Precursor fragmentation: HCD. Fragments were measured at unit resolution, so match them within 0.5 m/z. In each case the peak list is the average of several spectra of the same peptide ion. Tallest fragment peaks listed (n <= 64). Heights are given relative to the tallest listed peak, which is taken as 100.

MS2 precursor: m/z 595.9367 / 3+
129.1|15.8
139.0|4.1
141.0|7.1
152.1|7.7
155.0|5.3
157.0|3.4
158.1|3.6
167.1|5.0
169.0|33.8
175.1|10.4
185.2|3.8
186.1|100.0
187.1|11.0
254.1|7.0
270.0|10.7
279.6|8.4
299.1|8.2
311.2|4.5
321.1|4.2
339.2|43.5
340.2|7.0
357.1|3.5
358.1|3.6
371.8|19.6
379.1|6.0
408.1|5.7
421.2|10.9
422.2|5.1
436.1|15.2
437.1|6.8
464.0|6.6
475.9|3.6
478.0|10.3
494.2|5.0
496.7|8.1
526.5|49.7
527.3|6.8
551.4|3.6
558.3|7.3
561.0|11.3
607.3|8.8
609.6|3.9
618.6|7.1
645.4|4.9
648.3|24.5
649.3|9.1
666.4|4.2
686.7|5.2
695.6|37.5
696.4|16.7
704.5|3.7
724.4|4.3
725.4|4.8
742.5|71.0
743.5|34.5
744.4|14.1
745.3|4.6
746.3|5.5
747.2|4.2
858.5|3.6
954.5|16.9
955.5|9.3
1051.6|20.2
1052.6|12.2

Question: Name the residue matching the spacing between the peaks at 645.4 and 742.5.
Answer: Spacing 97.1 -> proline (P), residue mass 97.1.

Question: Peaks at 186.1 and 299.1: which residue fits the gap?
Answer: Gap of 113.0 observed, consistent with residue mass 113.1 for leucine or isoleucine (L/I).

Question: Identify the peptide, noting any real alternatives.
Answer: GQIPGDS(ph)PPDPSHFVR
Assignment confidence: 99%
Not ruled out: none

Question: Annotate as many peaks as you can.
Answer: 175.1 y1, 421.2 y3, 558.3 y4, 279.6 y4 2+, 645.4 y5, 742.5 y6, 371.8 y6 2+, 954.5 y8, 478.0 y8 2+, 1051.6 y9, 526.5 y9 2+, 496.7 y13 3+, 186.1 b2, 299.1 b3, 724.4 y6-H2O, 725.4 y6-NH3, 561.0 y10-H3PO4 2+, 695.6 y13-H3PO4 2+ or y12 2+, 743.5 y6 isotope, 955.5 y8 isotope, 1052.6 y9 isotope

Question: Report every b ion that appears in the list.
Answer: b2 and b3.

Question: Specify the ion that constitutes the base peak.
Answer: At m/z 186.1: b2, corresponding to the first 2 residues (GQ), charge 1+.

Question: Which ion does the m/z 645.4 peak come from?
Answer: The peak at m/z 645.4 belongs to y5, i.e. the last 5 residues (SHFVR), charge 1+.